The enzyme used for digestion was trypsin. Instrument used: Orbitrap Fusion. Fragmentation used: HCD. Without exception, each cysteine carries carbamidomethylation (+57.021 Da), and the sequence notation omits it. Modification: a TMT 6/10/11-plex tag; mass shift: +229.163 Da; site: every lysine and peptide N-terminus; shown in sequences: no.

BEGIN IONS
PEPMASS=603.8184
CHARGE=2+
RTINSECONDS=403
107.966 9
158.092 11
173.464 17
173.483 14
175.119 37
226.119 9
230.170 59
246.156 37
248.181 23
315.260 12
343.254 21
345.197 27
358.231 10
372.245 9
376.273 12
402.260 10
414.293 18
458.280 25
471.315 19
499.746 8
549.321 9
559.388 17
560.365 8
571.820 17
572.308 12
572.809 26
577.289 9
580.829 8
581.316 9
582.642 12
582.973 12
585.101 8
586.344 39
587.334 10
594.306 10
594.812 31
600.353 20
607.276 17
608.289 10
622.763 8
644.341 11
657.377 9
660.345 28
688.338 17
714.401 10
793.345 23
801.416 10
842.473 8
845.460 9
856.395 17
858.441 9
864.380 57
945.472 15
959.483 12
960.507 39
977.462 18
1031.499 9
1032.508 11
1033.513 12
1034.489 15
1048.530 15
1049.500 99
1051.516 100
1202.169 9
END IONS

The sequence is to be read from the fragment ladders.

Precursor m/z = 603.8184, charge = 2+, neutral mass = 1205.622 Da.

Start at 19.018 (water plus a proton) and follow the y series from the C-terminus:
y1 175.119: +156.101 = R
y(n) 607.276: +432.157 = an unread stretch
y(n) 793.345: +186.069 = a gap, perhaps W, or A + D, or E + G
y(n) 864.380: +71.035 = A
MH+ exceeds the last y ion by 342.25, corresponding to L/I with the terminal +229.16

Series: b; read from: N-terminus; start: a proton (1.007):
b1 343.254: +342.247 = L/I with the terminal +229.16
b2 414.293: +71.039 = A
b3 471.315: +57.022 = G
b4 600.353: +129.038 = E
b5 657.377: +57.024 = G
b6 714.401: +57.024 = G
b7 801.416: +87.015 = S
b8 858.441: +57.025 = G
b9 945.472: +87.031 = S
b10 1032.508: +87.036 = S
Difference between MH+ less water and the last b ion: 156.11 = R

The sequence assigned to this spectrum is LAGEGGSGSSR, and its computed mass is 1205.620 Da. The ladders do not distinguish L from I.

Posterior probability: 99%
Peak identities:
mz,ion
175.12,y1+
607.28,y7+
793.35,y9+
864.38,y10+
343.25,b1+
414.29,b2+
471.32,b3+
600.35,b4+
657.38,b5+
714.40,b6+
801.42,b7+
858.44,b8+
945.47,b9+
1032.51,b10+
158.09,y1-NH3+
315.26,a1+
594.81,parent-H2O++
230.17,intact tag
1033.51,b10+ 13C